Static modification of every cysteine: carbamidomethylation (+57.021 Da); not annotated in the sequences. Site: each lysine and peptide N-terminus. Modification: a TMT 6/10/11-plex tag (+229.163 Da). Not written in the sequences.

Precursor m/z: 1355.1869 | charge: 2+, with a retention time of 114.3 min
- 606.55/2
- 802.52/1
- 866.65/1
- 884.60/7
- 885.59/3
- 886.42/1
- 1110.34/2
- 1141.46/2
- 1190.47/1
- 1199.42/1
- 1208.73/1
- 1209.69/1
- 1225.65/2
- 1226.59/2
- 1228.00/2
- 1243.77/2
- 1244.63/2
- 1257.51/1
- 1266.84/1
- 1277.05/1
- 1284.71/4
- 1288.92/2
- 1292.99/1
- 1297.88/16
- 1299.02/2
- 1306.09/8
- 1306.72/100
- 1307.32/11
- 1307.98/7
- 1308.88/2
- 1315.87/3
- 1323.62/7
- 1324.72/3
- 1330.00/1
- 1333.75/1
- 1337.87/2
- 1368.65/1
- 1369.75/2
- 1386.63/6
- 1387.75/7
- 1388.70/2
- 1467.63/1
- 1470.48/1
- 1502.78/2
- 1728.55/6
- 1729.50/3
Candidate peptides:
1. TIKT(ph)PEDGGYTCEITEK	strong, 90%
2. T(ph)IKTPEDGGYTCEITEK	very weak, 10%
Mods: phosphorylation on T4
Formula: C106[13C]12H193N23[15N]3O41PS
Monoisotopic mass: 2708.3589 Da
Precursor mass error: +0.1 ppm
Explained intensity: 13%
Species: Mus musculus
Observed mass: 2708.359 Da
Residues the ladder does not order: T1-D7, G8-K17
Labelled peaks, assuming the first:
m/z 1386.63: y10+
m/z 1323.62: b7+
m/z 884.60: b4-H3PO4+
m/z 1225.65: b7-H3PO4+
m/z 1502.78: b10-H3PO4+
m/z 885.59: b4-H3PO4+ 13C
m/z 1324.72: b7+ 13C

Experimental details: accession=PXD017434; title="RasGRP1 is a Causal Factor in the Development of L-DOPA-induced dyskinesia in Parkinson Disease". Organism(s): Mus musculus. Sample details: material: striatum; treatment: L-DOPA; extract: phosphopeptide enrichment (Fe-NTA). Digest: trypsin. Instrument: Orbitrap Fusion (fragmentation by CID). Fragments were measured at unit resolution, so match them within 0.5 m/z.